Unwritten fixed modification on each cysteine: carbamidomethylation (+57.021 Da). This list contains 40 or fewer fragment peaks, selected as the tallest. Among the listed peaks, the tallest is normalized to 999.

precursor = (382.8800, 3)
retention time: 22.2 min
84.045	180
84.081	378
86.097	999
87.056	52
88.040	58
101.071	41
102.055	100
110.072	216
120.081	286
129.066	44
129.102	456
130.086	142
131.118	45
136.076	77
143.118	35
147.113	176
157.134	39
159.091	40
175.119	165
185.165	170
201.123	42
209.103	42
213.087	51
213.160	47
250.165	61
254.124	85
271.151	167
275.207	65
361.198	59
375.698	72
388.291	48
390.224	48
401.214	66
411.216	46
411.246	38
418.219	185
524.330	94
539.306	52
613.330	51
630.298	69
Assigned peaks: 147.113: y1 +K, 275.207: y2 +K, 388.291: y3 +L, 271.151: b2 +NR, 418.219: b3 +F, 630.298: b5 +PD, 129.102: y1-18, 130.086: y1-17, 250.165: y4-18^2, 254.124: b2-17, 87.056: a1, 390.224: a3, 213.087: int(PD), 84.045: Imm-E-18, 84.081: Imm-K-17, 86.097: Imm-L/I, 88.040: Imm-D, 102.055: Imm-E, 120.081: Imm-F
Ranking:
1. NRFPDELKK (prob. 0.99)
Error: -1.0 ppm | Explained intensity: 71% | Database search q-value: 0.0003 | Organism: Sparus aurata | Precursor neutral mass: 1145.618 Da | Order not shown by the fragments: N1-R2, P4-D5

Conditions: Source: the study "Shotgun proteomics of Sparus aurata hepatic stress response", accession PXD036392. The sample comes from Sparus aurata. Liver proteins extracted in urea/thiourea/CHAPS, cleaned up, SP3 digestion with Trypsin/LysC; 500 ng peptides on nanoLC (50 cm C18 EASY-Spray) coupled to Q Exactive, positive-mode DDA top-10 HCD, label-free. The sample: material: liver; trial: overcrowding; time: 54 days. Protease for the digest: trypsin. Recorded on Q Exactive.